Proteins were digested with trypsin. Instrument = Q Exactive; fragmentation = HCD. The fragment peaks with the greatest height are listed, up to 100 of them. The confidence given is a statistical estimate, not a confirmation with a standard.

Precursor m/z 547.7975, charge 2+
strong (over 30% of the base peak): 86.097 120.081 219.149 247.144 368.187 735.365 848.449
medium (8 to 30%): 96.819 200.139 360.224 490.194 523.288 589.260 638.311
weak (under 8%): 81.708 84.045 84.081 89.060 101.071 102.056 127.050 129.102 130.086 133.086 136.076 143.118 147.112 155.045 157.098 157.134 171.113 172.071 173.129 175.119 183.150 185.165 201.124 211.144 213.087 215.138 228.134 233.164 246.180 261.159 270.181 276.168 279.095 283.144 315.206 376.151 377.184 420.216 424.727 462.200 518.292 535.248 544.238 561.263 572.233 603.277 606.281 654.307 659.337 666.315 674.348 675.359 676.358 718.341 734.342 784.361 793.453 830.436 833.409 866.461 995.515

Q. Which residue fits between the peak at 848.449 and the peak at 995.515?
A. Difference 147.066, in line with phenylalanine (F) (residue mass 147.068).

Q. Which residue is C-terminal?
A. Lysine, symbol K.

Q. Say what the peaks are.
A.
mz,ion
147.112,y1 +K
246.180,y2 +V
523.288,y4 +YN
638.311,y5 +D
368.187,y6^2 +P
848.449,y7 +L
424.727,y7^2
995.515,y8 +F
247.144,b2 +VF
360.224,b3 +L
735.365,b6 +PDY
129.102,y1-H2O
130.086,y1-NH3
718.341,y6-NH3
830.436,y7-H2O
219.149,a2
183.150,int LP-CO
211.144,int LP
213.087,int PD
233.164,int FL-CO
261.159,int FL
279.095,int DY
376.151,int PDY
490.194,int PDYN
589.260,int PDYNV
84.081,immonium K-NH3
86.097,immonium L/I
120.081,immonium F
136.076,immonium Y

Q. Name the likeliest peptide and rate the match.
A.
1. VFLPDYNVK, probability 0.99

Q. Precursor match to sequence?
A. The mass error is -0.3 ppm, as the calculated m/z is 547.7977.